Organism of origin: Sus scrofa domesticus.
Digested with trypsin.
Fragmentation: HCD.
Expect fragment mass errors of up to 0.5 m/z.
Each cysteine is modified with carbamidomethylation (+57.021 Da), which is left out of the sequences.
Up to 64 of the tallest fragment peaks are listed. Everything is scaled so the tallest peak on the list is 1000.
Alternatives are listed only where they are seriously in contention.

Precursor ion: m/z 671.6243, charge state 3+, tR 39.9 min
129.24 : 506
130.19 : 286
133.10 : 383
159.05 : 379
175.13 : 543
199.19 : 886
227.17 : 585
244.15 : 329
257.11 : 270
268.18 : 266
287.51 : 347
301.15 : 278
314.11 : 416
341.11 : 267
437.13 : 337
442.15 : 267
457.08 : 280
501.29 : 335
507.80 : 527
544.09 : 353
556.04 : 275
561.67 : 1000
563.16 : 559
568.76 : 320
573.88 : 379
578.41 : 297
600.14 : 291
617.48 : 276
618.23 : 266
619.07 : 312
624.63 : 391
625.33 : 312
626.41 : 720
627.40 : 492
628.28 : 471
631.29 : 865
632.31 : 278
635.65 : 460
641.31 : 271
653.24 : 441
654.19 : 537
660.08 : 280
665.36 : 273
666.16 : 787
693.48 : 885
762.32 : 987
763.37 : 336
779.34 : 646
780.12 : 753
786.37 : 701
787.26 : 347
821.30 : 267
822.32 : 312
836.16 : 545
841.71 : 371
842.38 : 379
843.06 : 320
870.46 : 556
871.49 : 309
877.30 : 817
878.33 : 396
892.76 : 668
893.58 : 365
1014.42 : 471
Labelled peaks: 175.13: y1, 437.13: y3, 631.29: y5, 762.32: y6, 877.30: y7, 1014.42: y8, 507.80: y8++, 635.65: y10++, 693.48: y11++, 786.37: y12++, 199.19: b2, 314.11: b3, 442.15: b4, 568.76: b9++, 626.41: b10++, 617.48: b10-H2O++, 159.05: imm. W, 632.31: y5 13C, 763.37: y6 13C, 878.33: y7 13C
Call: [+27.9949]-IGDQWDKQHDMGHMMR
Match confidence: 85%
Runners-up: something unlisted, 15%
Error: +3.0 ppm
Order not fixed by the main ion series: I1-G2, K7-Q8, G12-H13